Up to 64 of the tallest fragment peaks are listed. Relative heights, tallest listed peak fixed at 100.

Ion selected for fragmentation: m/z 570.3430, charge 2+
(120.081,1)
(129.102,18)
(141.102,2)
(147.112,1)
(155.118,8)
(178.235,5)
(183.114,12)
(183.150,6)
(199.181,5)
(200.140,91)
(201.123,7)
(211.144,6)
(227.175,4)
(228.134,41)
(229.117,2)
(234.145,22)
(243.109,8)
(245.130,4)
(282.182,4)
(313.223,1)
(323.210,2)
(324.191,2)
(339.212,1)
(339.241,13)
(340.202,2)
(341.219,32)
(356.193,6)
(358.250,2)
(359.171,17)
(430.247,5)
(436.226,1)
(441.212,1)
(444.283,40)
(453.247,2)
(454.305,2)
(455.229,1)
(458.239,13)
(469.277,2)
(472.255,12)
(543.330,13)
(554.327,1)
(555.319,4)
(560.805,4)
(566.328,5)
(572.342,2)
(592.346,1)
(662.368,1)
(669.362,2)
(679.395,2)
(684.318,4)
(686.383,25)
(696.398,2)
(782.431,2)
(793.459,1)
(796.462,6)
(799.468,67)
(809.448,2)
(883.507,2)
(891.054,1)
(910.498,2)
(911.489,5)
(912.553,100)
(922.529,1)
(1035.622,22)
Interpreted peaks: y2 = 234.145; y4 = 444.283; y5 = 572.342; y6 = 686.383; y7 = 799.468; y8 = 912.553; b2 = 228.134; b3 = 341.219; b4 = 454.305; b6 = 696.398; b7 = 793.459; y5-H2O = 554.327; y5-NH3 = 555.319; y6-NH3 = 669.362; b3-H2O = 323.210; b3-NH3 = 324.191; a2 = 200.140; a3 = 313.223; internal-PI-CO = 183.150; internal-LL-CO = 199.181; internal-PI = 211.144; internal-LL = 227.175; internal-NQ = 243.109; internal-PIK = 339.241; internal-LNQ = 356.193; internal-LNQP = 453.247; internal-LLNQ = 469.277
Candidate sequences: {"NLLLNQPIKS": "confident"}
PTMs: none; Monoisotopic mass: 1138.6710 Da; Precursor mass error: +0.4 ppm; Bond coverage: 7 of 9; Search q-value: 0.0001; Source protein: Coenzyme Q-binding protein COQ10 homolog B, mitochondrial (LOC113505808, A0A7E5WUD1); Species: Trichoplusia ni; Order not shown by the fragments: N1-L2, K9-S10

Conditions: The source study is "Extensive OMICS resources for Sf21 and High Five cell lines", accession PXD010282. Species in the dataset: Spodoptera frugiperda and Trichoplusia ni. Sample details: strain: High Five; material: cells; extract: tryptic peptides, high pH reversed-phase prefractionated; method: MaxQuant Andromeda peak list, HCD FTMS. The peptides come from proteins digested with trypsin. The software merged each recognised isotope cluster into one peak at charge 1.